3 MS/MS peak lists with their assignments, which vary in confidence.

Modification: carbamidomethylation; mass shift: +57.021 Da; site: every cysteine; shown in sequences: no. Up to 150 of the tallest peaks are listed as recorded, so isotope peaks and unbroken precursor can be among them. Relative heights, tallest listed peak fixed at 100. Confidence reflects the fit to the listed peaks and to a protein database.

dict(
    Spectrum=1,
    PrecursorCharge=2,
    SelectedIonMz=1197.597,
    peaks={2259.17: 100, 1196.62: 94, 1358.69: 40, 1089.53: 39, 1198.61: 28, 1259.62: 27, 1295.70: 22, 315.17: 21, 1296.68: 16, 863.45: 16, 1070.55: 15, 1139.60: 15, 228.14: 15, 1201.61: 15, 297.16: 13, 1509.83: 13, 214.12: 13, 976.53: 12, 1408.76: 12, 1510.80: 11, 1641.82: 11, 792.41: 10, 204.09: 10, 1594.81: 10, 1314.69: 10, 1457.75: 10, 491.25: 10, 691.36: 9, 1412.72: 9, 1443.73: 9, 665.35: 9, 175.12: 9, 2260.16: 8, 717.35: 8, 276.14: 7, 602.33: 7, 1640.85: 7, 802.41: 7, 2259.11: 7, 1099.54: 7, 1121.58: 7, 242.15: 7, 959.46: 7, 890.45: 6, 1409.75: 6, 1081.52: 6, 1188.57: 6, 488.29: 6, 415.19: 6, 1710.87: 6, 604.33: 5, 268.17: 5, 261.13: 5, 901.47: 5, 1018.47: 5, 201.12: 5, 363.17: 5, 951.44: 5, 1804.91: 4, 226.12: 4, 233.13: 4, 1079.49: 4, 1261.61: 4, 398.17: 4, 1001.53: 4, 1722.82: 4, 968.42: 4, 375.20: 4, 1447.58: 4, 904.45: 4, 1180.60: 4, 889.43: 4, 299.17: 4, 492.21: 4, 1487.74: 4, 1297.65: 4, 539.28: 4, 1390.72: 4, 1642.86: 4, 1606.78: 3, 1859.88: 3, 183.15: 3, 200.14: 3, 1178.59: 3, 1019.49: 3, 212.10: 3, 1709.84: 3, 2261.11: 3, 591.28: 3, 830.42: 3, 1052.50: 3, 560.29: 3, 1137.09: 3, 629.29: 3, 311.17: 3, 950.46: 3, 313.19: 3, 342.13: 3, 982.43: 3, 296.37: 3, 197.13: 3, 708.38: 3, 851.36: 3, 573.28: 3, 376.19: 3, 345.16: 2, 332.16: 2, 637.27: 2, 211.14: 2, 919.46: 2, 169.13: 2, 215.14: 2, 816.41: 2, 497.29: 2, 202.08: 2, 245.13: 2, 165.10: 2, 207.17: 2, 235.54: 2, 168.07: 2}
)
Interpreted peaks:
* 491.25 = y4
* 604.33 = y5 +L
* 691.36 = y6 +S
* 792.41 = y7 +T
* 863.45 = y8 +A
* 976.53 = y9 +L
* 1139.60 = y10 +Y
* 1295.70 = y12 +VG
* 1408.76 = y13 +L
* 1509.83 = y14 +T
* 1640.85 = y15 +M
* 591.28 = b5
* 1121.58 = y10-H2O
* 1178.59 = y11-H2O
* 573.28 = b5-H2O
* 968.42 = b8-H2O
* 1081.52 = b9-H2O
* 1188.57 = parent-H2O 2+
* 1409.75 = y13 iso1
Best hit: VSFQEYMTLVGYLATSLSEQK (toss-up); else VSQFEYMTLVGYLATSLSEQK (long shot)
These differ by one swap of neighbours.

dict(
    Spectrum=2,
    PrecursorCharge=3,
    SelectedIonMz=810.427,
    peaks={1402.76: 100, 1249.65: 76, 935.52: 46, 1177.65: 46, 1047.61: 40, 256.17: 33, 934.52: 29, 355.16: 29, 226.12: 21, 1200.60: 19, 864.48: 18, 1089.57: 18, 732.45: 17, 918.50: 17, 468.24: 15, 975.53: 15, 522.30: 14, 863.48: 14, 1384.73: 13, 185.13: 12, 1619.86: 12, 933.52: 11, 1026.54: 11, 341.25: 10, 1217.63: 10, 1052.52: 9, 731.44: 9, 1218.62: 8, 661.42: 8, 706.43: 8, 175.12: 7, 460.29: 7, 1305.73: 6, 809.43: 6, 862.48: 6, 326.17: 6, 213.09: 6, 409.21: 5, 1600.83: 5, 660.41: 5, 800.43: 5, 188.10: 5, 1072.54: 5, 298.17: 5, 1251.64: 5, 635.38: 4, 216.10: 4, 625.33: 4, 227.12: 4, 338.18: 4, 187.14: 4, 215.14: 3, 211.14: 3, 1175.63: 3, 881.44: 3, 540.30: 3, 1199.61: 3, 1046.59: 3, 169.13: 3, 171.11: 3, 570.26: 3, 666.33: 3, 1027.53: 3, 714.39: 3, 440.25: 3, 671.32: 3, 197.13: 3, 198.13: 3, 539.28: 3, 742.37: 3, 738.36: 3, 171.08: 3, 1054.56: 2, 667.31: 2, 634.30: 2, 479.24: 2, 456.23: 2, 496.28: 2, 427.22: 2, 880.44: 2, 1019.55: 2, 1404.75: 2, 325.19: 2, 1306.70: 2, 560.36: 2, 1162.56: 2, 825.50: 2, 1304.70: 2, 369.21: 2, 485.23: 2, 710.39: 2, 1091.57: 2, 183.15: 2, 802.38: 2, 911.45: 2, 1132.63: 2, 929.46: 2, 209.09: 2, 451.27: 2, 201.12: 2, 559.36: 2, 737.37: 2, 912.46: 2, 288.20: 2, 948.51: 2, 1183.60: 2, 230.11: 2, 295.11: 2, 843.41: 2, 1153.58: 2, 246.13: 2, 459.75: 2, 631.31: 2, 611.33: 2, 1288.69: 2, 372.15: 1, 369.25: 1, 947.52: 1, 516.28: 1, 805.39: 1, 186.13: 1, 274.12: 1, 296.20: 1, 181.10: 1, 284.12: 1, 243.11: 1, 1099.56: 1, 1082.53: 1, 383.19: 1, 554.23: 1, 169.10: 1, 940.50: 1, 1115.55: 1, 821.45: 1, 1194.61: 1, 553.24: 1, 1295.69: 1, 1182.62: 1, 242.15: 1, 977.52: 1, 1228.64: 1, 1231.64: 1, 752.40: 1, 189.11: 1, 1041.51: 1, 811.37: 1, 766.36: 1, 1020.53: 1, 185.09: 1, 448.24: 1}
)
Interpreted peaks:
* 175.12 = y1 +R
* 338.18 = y2 +Y
* 451.27 = y3 +L
* 522.30 = y4 +A
* 635.38 = y5 +I
* 706.43 = y6 +A
* 821.45 = y7 +D
* 918.50 = y8 +P
* 459.75 = y8 2+
* 975.53 = y9 +G
* 1089.57 = y10 +N
* 1217.63 = y11 +Q
* 171.11 = b2 +VA
* 383.19 = b4 +PD
* 496.28 = b5 +I
* 1099.56 = b11
* 1072.54 = y10-NH3
* 1199.61 = y11-H2O
* 1200.60 = y11-NH3
* 1082.53 = b11-NH3
Best hit: VAPDITISSNTIQNGPDAIALYR (very likely)
Modified residues: none
Cleavages seen: 15 of 22

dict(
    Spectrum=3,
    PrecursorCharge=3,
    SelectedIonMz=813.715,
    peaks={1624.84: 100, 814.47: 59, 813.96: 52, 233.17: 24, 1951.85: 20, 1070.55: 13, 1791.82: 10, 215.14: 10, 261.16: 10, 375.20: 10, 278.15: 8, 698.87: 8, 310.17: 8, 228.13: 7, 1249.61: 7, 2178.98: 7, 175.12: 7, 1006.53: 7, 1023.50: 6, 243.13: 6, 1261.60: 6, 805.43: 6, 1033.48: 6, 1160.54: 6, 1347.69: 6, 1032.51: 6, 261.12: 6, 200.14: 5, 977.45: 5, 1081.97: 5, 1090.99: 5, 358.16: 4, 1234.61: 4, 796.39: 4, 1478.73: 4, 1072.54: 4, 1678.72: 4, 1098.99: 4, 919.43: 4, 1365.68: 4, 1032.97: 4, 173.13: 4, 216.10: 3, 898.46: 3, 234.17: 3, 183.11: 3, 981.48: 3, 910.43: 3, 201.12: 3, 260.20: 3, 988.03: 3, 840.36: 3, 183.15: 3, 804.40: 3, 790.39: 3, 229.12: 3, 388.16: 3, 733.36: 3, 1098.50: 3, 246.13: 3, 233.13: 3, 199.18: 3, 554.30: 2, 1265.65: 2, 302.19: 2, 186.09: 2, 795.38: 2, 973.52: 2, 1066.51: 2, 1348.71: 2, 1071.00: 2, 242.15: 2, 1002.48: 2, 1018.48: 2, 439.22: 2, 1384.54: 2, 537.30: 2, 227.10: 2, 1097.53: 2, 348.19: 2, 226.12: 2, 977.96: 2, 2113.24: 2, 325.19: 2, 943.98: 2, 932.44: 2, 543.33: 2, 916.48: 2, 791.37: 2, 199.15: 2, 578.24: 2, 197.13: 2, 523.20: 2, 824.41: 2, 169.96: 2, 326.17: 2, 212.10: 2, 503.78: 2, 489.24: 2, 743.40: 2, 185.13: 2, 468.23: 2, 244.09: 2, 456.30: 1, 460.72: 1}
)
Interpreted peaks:
* 310.17 = y2 +YK
* 439.22 = y3 +E
* 795.38 = y6 +NIE
* 910.43 = y7 +D
* 1023.50 = y8 +L
* 1160.54 = y9 +H
* 1261.60 = y10 +T
* 1678.72 = y13 +CQE
* 1791.82 = y14 +I
* 1951.85 = y15 +C
* 1032.97 = y16 2+ +L
* 2178.98 = y17 +N
* 261.16 = b2 +FL
* 375.20 = b3 +N
* 743.40 = b6-H2O
* 233.17 = a2
* 388.16 = NLC internal
* 234.17 = a2 iso1
Best hit: FLNLCICQETHLDNIEEYK (near certain)
Modified residues: only the fixed ones
Cleavages seen: 12 of 18

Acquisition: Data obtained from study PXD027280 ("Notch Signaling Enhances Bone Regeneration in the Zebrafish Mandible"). Origin (species): Danio rerio. Peptides were produced with trypsin as the protease. MS used: Q Exactive HF. The software merged each recognised isotope cluster into one peak at charge 1.